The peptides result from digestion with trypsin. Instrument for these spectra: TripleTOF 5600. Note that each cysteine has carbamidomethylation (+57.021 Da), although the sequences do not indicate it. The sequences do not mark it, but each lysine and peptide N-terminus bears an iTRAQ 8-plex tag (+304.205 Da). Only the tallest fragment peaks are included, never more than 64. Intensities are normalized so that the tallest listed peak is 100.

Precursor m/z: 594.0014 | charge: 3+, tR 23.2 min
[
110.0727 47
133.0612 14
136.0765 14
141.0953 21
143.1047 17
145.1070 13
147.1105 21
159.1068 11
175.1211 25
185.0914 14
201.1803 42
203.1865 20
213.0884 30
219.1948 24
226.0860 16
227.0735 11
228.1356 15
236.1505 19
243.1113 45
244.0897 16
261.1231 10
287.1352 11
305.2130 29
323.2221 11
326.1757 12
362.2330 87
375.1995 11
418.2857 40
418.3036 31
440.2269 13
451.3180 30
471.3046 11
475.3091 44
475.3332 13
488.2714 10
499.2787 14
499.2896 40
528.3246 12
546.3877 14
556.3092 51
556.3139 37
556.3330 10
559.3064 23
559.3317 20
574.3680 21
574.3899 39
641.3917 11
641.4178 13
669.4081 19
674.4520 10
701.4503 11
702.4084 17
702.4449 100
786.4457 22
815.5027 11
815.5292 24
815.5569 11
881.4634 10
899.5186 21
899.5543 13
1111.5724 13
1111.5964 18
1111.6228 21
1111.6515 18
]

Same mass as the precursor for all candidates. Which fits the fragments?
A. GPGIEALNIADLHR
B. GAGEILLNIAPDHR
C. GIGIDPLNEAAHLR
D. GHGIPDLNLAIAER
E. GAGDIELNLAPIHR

Candidate D, GHGIPDLNLAIAER. Matched b and y ions by option: 2 for A, 2 for B, 3 for C, 11 for D and 2 for E.

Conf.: high, 99%
Fragment ions: 110.0727 imm. H; 175.1211 y1; 287.1352 y2-NH3; 305.2130 whole tag; 362.2330 b1; 375.1995 y3; 471.3046 a2; 499.2787 y9-NH3 2+; 499.2896 b2; 528.3246 a3; 556.3092 y10 2+; 556.3139 b3; 669.4081 b4; 786.4457 y7; 881.4634 b6; 899.5186 y8; 1111.6228 y10